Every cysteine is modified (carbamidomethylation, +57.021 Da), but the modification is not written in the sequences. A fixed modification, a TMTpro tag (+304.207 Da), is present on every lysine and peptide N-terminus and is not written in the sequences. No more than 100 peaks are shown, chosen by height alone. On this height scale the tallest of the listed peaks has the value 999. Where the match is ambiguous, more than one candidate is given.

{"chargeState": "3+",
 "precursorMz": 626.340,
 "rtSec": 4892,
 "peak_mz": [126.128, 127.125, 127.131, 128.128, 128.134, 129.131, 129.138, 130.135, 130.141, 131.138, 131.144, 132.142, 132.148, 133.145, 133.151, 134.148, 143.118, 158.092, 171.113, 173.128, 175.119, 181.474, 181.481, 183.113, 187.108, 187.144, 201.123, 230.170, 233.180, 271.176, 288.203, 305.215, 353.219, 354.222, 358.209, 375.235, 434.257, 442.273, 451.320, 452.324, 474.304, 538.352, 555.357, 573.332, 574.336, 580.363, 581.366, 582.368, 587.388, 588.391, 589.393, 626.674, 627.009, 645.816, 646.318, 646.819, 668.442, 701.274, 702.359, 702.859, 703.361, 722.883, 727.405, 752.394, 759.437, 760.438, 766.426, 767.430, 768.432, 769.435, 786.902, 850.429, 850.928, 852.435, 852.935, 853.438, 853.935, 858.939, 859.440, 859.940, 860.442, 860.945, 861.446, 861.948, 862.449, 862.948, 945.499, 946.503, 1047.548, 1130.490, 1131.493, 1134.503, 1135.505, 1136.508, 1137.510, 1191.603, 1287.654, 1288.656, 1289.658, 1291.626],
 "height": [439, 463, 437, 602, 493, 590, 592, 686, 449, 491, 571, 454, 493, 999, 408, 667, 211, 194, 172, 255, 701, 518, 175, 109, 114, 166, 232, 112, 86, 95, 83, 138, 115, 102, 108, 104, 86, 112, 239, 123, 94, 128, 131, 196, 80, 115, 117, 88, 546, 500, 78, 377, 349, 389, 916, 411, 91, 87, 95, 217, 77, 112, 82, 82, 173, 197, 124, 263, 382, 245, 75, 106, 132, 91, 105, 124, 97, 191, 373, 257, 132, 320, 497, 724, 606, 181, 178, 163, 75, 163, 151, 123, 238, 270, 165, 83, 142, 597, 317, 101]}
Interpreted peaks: 175.119: y1, 288.203: y2, 375.235: y3, 474.304: y4, 587.388: y5, 759.437: y7, 945.499: y9, 1287.654: y13, 434.257: b1, 645.816: b10^2, 702.359: b11^2, 158.092: y1-17, 271.176: y2-17, 358.209: y3-17, 573.332: b2-17, 727.405: b4-17, 786.902: b13-17^2, 305.215: whole tag, 126.128: reporter, 127.125: reporter, 127.131: reporter, 128.128: reporter, 128.134: reporter, 129.131: reporter, 129.138: reporter, 130.135: reporter, 130.141: reporter, 131.138: reporter, 131.144: reporter, 132.142: reporter, 132.148: reporter, 133.145: reporter, 133.151: reporter, 134.148: reporter, 574.336: b2-17 iso1, 946.503: y9 iso1
Hits:
1. ERPGSTGEGDLVSLR (0.99)
Molecular formula: C72[13C]7H134N22[15N]2O28
Calculated mass: 1875.9975 Da
Share of listed intensity explained: 47%
Bonds covered: 9 of 14
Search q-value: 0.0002
Protein match: G protein-regulated inducer of neurite outgrowth 1 (Gprin1, Q3UNH4)
Taxon: Mus musculus
Order not fixed by the main ion series: P3-T6, G7-E8, G9-D10

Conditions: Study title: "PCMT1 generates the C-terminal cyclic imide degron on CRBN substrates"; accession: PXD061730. The study's record names Homo sapiens and Mus musculus. Recorded for this sample: run type: fraction series; material: hippocampus; tmt channels: wild type and Crbn knockout mice (4 each); fraction: 14. enzyme=trypsin. Data were collected with HCD fragmentation on Orbitrap Eclipse.